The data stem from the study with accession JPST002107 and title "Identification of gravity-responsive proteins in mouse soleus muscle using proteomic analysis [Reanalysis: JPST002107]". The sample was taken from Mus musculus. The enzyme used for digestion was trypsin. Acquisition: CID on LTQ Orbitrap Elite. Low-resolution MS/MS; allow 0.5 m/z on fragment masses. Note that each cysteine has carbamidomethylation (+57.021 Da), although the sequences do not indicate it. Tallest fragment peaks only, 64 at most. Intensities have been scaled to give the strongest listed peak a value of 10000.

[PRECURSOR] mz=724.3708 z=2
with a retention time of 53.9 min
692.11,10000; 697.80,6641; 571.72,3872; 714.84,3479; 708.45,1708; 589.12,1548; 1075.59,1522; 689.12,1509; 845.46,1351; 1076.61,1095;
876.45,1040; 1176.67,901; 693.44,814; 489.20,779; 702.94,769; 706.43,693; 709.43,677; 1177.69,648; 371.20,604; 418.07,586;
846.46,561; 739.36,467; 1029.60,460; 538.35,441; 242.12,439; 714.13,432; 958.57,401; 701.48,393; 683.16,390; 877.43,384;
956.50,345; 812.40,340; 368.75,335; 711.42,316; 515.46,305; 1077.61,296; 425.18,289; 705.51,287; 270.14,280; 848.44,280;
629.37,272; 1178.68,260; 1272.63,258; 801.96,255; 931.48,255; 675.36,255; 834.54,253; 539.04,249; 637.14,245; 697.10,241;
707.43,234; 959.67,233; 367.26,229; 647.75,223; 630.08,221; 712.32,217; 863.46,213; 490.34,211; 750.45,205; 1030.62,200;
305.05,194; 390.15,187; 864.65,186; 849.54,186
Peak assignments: y5 708.45; y6 845.46; y7 958.57; y8 1029.60; y8++ 515.46; y10++ 629.37; y2-H2O 270.14; b8-H2O 956.50; y9++ or y4 571.72; y5 isotope 709.43; y6 isotope 846.46; y7 isotope 959.67; y8 isotope 1030.62
Sequence: [+43.0058]-M[+15.9949]DIAIHHPWIR
Probability correct: 0.40